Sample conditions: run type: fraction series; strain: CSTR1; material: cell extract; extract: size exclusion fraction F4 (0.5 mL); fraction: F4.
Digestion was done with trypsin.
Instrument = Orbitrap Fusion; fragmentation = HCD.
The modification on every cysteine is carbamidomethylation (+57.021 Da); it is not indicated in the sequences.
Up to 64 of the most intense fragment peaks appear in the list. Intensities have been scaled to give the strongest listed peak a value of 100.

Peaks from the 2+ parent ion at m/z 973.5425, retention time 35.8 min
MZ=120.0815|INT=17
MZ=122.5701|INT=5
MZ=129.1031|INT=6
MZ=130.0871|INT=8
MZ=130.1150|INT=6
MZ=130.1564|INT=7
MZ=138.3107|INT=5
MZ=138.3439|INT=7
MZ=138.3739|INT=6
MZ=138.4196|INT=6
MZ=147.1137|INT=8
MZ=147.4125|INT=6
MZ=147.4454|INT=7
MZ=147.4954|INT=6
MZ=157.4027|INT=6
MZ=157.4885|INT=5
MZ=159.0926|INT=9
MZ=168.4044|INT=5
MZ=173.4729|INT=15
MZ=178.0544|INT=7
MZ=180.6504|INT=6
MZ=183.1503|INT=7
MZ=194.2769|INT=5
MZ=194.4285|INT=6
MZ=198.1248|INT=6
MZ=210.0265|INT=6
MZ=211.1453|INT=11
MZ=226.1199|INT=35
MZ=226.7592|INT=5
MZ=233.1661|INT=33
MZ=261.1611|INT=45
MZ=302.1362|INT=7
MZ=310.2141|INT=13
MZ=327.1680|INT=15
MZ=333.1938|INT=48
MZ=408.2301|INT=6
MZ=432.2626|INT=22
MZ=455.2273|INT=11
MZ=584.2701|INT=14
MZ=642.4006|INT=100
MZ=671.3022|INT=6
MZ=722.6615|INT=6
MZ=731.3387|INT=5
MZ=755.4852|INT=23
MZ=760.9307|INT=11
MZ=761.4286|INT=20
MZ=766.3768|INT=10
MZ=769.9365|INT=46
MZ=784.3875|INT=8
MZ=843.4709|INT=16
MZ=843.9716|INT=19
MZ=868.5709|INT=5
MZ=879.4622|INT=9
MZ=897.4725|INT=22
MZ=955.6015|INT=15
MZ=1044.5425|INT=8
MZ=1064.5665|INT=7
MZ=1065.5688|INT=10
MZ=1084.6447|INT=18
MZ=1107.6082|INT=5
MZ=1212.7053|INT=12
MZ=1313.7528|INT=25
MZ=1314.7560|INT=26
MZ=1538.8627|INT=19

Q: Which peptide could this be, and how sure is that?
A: LFFPQTQESIIPIVWK
How sure: very strong

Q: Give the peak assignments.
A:
147.1137,y1
333.1938,y2
432.2626,y3
642.4006,y5
755.4852,y6
868.5709,y7
955.6015,y8
1084.6447,y9
1212.7053,y10
1313.7528,y11
1538.8627,y13
769.9365,y13²⁺
843.4709,y14²⁺
261.1611,b2
408.2301,b3
129.1031,y1-H2O
130.0871,y1-NH3
760.9307,y13-H2O²⁺
761.4286,y13-NH3²⁺
233.1661,a2
183.1503,IP-CO internal
198.1248,PQ-CO internal
211.1453,IP internal
226.1199,PQ internal
310.2141,PIV internal
327.1680,PQT internal
455.2273,PQTQ internal
584.2701,PQTQE internal
671.3022,PQTQES internal
120.0815,imm(F)
159.0926,imm(W)
843.9716,y14²⁺+i
1314.7560,y11+i

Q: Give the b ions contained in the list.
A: b2 and b3.